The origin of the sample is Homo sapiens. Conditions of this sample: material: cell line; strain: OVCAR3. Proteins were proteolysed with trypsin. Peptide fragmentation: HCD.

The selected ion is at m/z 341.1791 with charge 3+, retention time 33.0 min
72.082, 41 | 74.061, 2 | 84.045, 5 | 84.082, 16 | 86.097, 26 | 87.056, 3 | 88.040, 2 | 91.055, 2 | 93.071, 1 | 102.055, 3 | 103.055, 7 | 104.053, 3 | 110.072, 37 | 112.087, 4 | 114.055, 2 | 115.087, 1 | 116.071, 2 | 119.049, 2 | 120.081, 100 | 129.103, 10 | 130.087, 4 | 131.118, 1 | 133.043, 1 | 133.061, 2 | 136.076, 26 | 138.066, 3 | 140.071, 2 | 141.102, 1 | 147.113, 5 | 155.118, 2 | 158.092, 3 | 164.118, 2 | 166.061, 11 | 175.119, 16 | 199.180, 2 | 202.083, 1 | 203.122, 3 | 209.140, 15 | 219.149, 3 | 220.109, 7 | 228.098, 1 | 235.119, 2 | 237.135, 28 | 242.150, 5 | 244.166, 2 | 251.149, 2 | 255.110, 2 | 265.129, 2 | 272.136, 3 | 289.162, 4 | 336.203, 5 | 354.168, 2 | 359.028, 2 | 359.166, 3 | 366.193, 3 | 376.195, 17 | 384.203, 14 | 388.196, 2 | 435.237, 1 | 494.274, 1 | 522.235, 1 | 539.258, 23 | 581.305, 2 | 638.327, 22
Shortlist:
1) FVHVYSNR: 99%
PTMs: none
Molecular formula: C47H68N14O12
Mass error: +1.3 ppm
Share of listed intensity explained: 71%
Neutral mass: 1020.515 Da
Explained peaks: y1 = 175.12, y2 = 289.16, y3 = 376.20, y4 = 539.26, y5 = 638.33, y6^2 = 388.20, b3 = 384.20, y1-NH3 = 158.09, y2-NH3 = 272.14, y3-NH3 = 359.17, y4-NH3 = 522.24, b3-H2O = 366.19, a2 = 219.15, internal SN = 202.08, internal VH-CO = 209.14, internal VH = 237.14, internal VHV = 336.20, V immonium = 72.08, N immonium = 87.06, H immonium = 110.07, R-NH3 immonium = 112.09, F immonium = 120.08, Y immonium = 136.08